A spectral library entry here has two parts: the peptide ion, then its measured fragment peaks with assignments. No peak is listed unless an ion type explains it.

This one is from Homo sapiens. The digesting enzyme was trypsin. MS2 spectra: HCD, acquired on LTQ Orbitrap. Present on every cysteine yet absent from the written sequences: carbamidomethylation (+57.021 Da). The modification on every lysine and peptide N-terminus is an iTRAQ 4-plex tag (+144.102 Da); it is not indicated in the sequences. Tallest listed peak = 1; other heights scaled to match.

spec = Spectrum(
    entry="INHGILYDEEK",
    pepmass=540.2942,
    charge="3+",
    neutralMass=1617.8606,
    MZ=[110.071,136.076,145.109,246.637,255.151,283.662,291.214,340.202,372.235,402.246,420.257,481.299,531.289,549.299,566.316,651.405,664.326,679.401,827.389],
    rel_int=[1.00,0.31,0.38,0.15,0.55,0.23,0.94,0.11,0.32,0.60,0.34,0.16,0.44,0.42,0.39,0.11,0.62,0.27,0.22],
    label=["H immonium","Y immonium","intact tag","b3-NH3^2+","b3^2+","b4^2+","y1","b5^2+","b2","y2-H2O","y2","a3","y3-H2O","y3","b4","a5","y4","b5","y5"]
)
Assignment confidence: high

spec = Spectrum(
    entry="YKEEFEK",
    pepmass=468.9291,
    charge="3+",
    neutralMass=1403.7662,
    MZ=[120.081,145.108,280.178,290.690,291.215,308.172,355.211,402.247,419.732,420.259,462.925,493.266,549.309,557.787,567.329,678.359,696.369,807.401,825.413],
    rel_int=[0.10,0.56,0.07,0.07,1.00,0.11,0.43,0.46,0.61,0.20,0.28,0.09,0.26,0.10,0.36,0.08,0.15,0.06,0.07],
    label=["F immonium","intact tag","a1","b2^2+","y1","b1","b3^2+","y2-H2O","b4^2+","y2","prec-H2O^3+","b5^2+","y6^2+","b6^2+","y3","y4-H2O","y4","y5-H2O","y5"]
)
Assignment confidence: high

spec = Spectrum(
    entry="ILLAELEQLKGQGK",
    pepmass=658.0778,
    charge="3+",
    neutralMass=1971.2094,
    MZ=[145.109,157.133,185.128,199.180,201.087,227.175,230.199,243.134,258.193,291.215,314.170,348.236,371.278,403.261,456.367,458.284,459.267,459.802,476.295,484.362,515.319,523.833,533.317,555.398,579.346,588.352,644.895,652.071,652.405,684.442,700.410,709.416,720.458,736.421,744.934,797.527,801.477,805.516,858.019],
    rel_int=[0.48,0.05,0.07,0.09,0.07,0.06,0.09,0.06,0.13,0.75,0.05,0.44,0.28,0.30,0.16,0.07,0.11,0.35,0.06,0.40,0.41,0.15,1.00,0.16,0.09,0.13,0.35,0.13,0.20,0.36,0.14,0.27,0.17,0.10,0.75,0.08,0.37,0.26,0.26],
    label=["intact tag","LA-CO internal","LA internal","LL-CO internal","AE internal","LL internal","a1","EL internal","b1","y1","LAE internal","y2","b2","y5^2+","a3","y3-H2O","y3-NH3","y6^2+","y3","b3","y7-NH3^2+","y7^2+","y4","b4","y8-H2O^2+","y8^2+","y9^2+","prec-H2O^3+","prec-NH3^3+","b5","y10-H2O^2+","y10^2+","b10^2+","y11-NH3^2+","y11^2+","b6","y12^2+","y5","y13^2+"]
)
Assignment confidence: high